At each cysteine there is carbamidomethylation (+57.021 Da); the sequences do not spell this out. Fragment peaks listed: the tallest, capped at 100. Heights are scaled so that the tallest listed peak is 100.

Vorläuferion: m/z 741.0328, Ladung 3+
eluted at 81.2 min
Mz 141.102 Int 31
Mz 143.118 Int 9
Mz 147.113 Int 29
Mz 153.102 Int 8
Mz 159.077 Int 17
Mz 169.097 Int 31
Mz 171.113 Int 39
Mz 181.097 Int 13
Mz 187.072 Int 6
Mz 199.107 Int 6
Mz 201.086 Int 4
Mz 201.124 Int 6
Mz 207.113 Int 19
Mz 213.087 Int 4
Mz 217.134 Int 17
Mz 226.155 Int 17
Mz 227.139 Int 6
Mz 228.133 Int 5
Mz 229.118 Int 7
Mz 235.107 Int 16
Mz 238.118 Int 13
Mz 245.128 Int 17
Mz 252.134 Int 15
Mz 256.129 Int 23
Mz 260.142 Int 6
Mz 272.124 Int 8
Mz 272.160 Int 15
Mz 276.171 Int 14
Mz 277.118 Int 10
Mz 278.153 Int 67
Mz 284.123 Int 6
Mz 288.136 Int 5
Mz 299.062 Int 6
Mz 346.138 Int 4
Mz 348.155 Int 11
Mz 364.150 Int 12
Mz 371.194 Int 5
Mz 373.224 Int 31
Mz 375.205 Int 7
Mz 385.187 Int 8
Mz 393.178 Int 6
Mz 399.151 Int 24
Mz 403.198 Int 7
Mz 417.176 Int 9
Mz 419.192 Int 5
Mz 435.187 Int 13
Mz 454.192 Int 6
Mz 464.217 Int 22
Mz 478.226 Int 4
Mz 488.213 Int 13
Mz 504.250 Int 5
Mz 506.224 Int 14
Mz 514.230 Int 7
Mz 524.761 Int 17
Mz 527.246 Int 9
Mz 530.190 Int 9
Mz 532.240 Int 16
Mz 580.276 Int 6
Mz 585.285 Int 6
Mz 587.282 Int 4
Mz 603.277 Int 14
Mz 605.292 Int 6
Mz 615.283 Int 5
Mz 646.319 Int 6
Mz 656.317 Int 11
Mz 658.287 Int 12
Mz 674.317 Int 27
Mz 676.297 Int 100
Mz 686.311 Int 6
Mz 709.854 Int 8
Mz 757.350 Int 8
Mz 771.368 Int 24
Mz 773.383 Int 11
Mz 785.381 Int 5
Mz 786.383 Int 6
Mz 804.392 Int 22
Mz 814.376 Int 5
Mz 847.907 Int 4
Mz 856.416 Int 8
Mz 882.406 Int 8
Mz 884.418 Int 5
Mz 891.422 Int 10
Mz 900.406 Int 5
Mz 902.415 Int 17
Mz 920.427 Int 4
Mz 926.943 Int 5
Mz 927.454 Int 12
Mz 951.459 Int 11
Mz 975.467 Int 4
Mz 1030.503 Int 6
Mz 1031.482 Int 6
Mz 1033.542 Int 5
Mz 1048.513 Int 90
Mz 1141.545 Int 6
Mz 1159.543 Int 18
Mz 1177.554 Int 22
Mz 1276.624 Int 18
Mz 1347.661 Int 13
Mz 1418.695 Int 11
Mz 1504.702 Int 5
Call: LGTPASFEAAVEPFKPDADMK
Probability: 0.99
PTMs: none
Error: -0.3 ppm
Observed mass: 2220.077 Da
Order not fixed by the main ion series: L1-G2, F7-E8, P16-D17
Peak assignments: 141.102 = int PA-CO | 143.118 = a2+ | 147.113 = y1+ | 153.102 = b2-H2O+ | 159.077 = int GT | 169.097 = int PA | 171.113 = b2+ | 181.097 = int TP-H2O | 187.072 = int DA | 199.107 = int TP | 201.086 = int EA | 201.124 = int VE-CO | 207.113 = int SF-CO | 213.087 = int PD | 217.134 = int PF-CO | 226.155 = int KP | 229.118 = int VE | 235.107 = int SF | 238.118 = int GTP-H2O | 245.128 = int PF | 256.129 = int GTP | 260.142 = y2-H2O+ | 272.124 = int EAA | 272.160 = b3+ | 276.171 = int FK | 277.118 = int FE | 278.153 = y2+ | 284.123 = int PDA | 346.138 = int SFE-H2O | 348.155 = int FEA | 364.150 = int SFE | 371.194 = int EAAV | 373.224 = int PFK | 393.178 = y3+ | 399.151 = int PDAD | 403.198 = int PASF | 419.192 = int FEAA | 435.187 = int ASFE | 464.217 = y4+ | 524.761 = y9++ | 530.190 = int PDADM | 532.240 = int PASFE | 580.276 = y10-H2O++ | 603.277 = int PASFEA | 658.287 = y6-H2O+ | 676.297 = y6+ | 709.854 = y13++ | 785.381 = b8-H2O+ | 786.383 = y7-H2O+ | 804.392 = y7+ | 847.907 = y15++ | 856.416 = b9-H2O+ | 891.422 = y16++ | 926.943 = y17++ | 927.454 = b10-H2O+ | 951.459 = y8+ | 975.467 = y18++ | 1030.503 = y9-H2O+ | 1031.482 = y9-NH3+ | 1048.513 = y9+ | 1159.543 = y10-H2O+ | 1177.554 = y10+ | 1276.624 = y11+ | 1347.661 = y12+ | 1418.695 = y13+

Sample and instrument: The sample material stems from Equus caballus. Cleaved with trypsin. The fragmentation method was HCD.